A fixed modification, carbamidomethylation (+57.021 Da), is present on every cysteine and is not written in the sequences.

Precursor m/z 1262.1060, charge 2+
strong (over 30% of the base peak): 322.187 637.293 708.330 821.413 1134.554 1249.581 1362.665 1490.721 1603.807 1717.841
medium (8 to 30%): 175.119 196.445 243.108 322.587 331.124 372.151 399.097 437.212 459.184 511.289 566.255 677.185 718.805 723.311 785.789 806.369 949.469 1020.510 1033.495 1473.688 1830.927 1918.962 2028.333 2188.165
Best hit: FSENQSLNLQIDNAQLAAEDFR [0.99]
Elemental formula: C108H167N31O39 | Calculated mass: 2522.2037 Da | Backbone bonds with an ion: 16 of 21 | Taxon: Sparus aurata | Precursor neutral mass: 2522.197 Da
Peaks accounted for:
y1: 175.119
y2: 322.187
y3: 437.212
y4: 566.255
y5: 637.293
y6: 708.330
y7: 821.413
y8: 949.469
y9: 1020.510
y10: 1134.554
y11: 1249.581
y12: 1362.665
y13: 1490.721
y14: 1603.807
y15: 1717.841
y16: 1830.927
b7: 806.369
b9: 1033.495
y13-NH3: 1473.688
internal NQ: 243.108
internal SEN: 331.124
internal ENQ: 372.151
internal SENQ: 459.184

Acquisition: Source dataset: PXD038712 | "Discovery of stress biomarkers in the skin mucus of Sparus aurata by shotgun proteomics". Species: Sparus aurata. Sample details: material: skin mucus; treatment: hypoxia. Protein cleavage by trypsin. These spectra were measured on Q Exactive.